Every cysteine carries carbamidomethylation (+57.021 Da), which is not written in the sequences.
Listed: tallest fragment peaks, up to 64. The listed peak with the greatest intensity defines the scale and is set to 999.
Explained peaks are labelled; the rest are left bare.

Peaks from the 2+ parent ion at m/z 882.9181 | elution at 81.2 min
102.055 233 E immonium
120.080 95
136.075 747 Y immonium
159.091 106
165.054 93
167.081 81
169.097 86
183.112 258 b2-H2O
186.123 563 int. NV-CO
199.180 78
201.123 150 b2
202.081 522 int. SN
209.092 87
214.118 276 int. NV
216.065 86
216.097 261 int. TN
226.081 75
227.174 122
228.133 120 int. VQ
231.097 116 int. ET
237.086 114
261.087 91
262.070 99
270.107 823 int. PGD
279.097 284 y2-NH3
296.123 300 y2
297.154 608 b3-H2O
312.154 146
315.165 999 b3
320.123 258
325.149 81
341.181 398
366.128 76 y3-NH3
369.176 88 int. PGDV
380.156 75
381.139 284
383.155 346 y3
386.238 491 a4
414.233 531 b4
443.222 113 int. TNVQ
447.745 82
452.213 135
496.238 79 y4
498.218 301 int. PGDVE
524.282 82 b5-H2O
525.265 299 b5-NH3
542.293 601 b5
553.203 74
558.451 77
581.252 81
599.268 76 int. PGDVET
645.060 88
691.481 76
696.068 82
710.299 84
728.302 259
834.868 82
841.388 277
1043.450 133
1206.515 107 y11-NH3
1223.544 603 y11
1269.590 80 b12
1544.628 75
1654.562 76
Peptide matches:
  VTNVQPGDVETEISNY (0.90)
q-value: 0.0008 | From protein: Fatty acid synthase (Bm2014, A0A4E9F532) | Protein positions: 1170-1185 | Protein's organism: Brugia malayi | Observed mass: 1763.822 Da | Cleavage: one end was not made by the enzyme

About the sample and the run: Origin (species): Brugia malayi. Worm lysis in SDS/DTT, FASP trypsin digestion, optional Fbs1-GYR N-glycopeptide enrichment, PNGase F deglycosylation in 18O water; nanoLC C18 (Aurora 25 cm) 180 min gradient, Q Exactive, top-10 stepped-energy HCD, technical triplicates. The sample: material: whole worms; time: adult female; treatment: PNGase F deglycosylation in 18O water; extract: total tryptic peptides (no enrichment). The peptides come from proteins digested with trypsin. Fragment spectra were generated by HCD and measured on Q Exactive.